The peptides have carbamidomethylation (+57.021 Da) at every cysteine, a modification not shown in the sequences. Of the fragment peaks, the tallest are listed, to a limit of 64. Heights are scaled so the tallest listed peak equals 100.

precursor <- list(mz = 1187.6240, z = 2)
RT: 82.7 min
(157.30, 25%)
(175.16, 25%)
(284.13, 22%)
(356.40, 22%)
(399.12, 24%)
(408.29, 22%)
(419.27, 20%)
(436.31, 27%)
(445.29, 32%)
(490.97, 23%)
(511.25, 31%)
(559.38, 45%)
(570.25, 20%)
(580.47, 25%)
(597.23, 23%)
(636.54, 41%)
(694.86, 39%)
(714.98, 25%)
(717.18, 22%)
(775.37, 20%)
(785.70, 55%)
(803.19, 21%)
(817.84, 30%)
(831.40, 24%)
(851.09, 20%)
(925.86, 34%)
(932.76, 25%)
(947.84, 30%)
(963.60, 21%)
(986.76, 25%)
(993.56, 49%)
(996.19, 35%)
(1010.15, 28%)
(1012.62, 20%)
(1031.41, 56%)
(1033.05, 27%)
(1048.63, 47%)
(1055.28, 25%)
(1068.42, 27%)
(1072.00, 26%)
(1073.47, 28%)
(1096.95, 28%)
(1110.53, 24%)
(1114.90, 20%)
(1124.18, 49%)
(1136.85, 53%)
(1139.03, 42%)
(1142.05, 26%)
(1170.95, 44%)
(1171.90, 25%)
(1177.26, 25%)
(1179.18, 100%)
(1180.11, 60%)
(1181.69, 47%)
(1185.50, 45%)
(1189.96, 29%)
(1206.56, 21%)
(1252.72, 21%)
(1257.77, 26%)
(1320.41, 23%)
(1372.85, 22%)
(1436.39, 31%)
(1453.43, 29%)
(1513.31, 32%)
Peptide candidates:
  KNIIQALNDLDWGNKTMMIR (90%)
Calculated monoisotopic mass: 2373.2297 Da | Bond coverage: 5 of 19 | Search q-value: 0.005 | Source protein: CoA ester lyase (mclA, P71503) | Organism: Methylorubrum extorquens | Order not shown by the fragments: K1-I3, I4-Q5, A6-D11, W12-M17, M18-I19
Matched peaks:
(157.30, 25%) <?>
(175.16, 25%) <y1>
(284.13, 22%) <?>
(356.40, 22%) <b3>
(399.12, 24%) <?>
(408.29, 22%) <?>
(419.27, 20%) <y3>
(436.31, 27%) <?>
(445.29, 32%) <?>
(490.97, 23%) <?>
(511.25, 31%) <?>
(559.38, 45%) <?>
(570.25, 20%) <?>
(580.47, 25%) <b5-NH3>
(597.23, 23%) <b5>
(636.54, 41%) <?>
(694.86, 39%) <?>
(714.98, 25%) <?>
(717.18, 22%) <?>
(775.37, 20%) <?>
(785.70, 55%) <?>
(803.19, 21%) <?>
(817.84, 30%) <?>
(831.40, 24%) <?>
(851.09, 20%) <?>
(925.86, 34%) <?>
(932.76, 25%) <?>
(947.84, 30%) <?>
(963.60, 21%) <?>
(986.76, 25%) <?>
(993.56, 49%) <b9-NH3>
(996.19, 35%) <?>
(1010.15, 28%) <y17++>
(1012.62, 20%) <?>
(1031.41, 56%) <?>
(1033.05, 27%) <?>
(1048.63, 47%) <?>
(1055.28, 25%) <?>
(1068.42, 27%) <?>
(1072.00, 26%) <?>
(1073.47, 28%) <?>
(1096.95, 28%) <?>
(1110.53, 24%) <?>
(1114.90, 20%) <?>
(1124.18, 49%) <?>
(1136.85, 53%) <y9>
(1139.03, 42%) <?>
(1142.05, 26%) <?>
(1170.95, 44%) <?>
(1171.90, 25%) <?>
(1177.26, 25%) <?>
(1179.18, 100%) <?>
(1180.11, 60%) <?>
(1181.69, 47%) <?>
(1185.50, 45%) <?>
(1189.96, 29%) <?>
(1206.56, 21%) <?>
(1252.72, 21%) <?>
(1257.77, 26%) <?>
(1320.41, 23%) <?>
(1372.85, 22%) <?>
(1436.39, 31%) <?>
(1453.43, 29%) <?>
(1513.31, 32%) <?>

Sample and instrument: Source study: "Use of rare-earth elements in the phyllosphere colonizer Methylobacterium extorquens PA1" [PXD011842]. The biological material was derived from Methylorubrum extorquens PA1. Sample details: strain: PA1; material: bacterial cells. Enzyme used for proteolysis: trypsin. Mass spectrometer: Orbitrap Fusion. Fragmentation method: HCD. Expect fragment mass errors of up to 0.5 m/z.